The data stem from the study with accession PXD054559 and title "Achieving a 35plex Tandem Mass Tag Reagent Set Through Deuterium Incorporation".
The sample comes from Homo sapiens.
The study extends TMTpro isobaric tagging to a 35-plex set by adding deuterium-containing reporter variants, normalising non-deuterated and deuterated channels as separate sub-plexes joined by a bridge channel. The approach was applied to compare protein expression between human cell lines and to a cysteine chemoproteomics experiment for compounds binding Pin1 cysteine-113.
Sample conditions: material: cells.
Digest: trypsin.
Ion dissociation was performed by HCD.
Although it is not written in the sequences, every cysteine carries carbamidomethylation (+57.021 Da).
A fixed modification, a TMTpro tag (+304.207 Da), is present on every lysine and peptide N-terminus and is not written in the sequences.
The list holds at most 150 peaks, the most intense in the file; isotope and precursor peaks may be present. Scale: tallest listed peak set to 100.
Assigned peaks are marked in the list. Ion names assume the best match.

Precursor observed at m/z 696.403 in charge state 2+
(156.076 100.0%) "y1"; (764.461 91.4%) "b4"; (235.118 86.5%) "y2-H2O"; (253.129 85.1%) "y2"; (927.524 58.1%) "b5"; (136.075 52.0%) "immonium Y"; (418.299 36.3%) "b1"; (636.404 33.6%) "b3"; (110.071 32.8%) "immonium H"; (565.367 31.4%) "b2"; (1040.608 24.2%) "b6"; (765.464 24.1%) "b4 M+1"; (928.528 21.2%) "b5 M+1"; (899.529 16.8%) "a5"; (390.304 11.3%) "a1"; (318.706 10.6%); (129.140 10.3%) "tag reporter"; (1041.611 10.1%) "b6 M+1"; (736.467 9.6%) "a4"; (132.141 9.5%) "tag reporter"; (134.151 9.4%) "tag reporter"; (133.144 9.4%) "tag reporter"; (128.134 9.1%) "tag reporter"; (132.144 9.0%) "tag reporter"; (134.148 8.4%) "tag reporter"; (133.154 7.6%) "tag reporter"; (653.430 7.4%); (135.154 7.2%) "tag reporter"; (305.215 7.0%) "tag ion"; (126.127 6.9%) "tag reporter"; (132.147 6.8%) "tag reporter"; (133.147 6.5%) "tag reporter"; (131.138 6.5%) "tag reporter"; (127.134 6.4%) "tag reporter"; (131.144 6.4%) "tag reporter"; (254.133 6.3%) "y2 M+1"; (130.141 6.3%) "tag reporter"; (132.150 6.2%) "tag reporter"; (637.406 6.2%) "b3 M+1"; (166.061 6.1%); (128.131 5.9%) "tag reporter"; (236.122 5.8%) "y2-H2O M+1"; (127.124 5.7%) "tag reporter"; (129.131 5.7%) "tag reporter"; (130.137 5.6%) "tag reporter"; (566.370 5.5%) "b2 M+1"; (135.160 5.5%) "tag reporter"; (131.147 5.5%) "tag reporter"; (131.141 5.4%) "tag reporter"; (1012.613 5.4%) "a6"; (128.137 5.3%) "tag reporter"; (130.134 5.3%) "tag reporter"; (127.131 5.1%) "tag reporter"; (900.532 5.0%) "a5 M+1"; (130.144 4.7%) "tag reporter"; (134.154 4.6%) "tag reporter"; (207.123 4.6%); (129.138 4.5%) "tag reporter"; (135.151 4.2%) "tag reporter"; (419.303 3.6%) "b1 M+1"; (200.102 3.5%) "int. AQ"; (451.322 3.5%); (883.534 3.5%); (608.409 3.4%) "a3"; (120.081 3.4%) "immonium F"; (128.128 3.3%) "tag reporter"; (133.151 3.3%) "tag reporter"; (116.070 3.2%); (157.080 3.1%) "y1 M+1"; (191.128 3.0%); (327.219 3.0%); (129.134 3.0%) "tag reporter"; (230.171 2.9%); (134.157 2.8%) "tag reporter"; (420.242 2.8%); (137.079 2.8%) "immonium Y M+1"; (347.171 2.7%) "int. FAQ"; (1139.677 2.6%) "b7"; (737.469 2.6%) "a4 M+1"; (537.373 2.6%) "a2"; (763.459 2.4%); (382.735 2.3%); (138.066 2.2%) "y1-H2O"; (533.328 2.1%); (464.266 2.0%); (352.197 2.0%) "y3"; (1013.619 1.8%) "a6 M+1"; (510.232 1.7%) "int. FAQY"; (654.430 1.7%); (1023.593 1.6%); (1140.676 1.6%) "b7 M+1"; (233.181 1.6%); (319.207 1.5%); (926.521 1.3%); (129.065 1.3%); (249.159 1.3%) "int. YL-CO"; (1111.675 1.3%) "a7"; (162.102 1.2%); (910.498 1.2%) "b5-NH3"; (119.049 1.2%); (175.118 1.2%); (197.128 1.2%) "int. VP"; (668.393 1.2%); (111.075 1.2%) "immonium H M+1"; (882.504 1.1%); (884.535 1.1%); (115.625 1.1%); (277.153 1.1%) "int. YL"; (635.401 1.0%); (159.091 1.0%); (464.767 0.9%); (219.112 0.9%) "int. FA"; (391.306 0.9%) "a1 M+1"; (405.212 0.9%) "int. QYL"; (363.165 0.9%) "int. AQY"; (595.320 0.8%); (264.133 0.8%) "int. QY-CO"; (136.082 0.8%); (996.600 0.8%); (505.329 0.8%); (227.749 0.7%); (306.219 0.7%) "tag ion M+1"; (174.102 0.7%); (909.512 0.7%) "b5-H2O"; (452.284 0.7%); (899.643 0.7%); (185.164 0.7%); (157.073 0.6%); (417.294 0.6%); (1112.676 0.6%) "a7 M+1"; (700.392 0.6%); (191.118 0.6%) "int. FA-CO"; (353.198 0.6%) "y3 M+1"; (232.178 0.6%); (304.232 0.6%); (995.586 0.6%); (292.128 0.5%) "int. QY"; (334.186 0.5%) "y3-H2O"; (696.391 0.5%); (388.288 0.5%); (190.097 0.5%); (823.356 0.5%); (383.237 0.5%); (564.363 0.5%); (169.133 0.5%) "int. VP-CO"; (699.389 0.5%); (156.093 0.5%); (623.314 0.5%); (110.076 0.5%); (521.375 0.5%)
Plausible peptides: {"IFAQYLVPH": "99%"}
Modified residues: only the fixed ones
Theoretical neutral mass: 1390.7934 Da
Intensity explained: 92%
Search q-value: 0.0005
Taxon: Homo sapiens
Precursor neutral mass: 1390.791 Da
Order taken from the database: none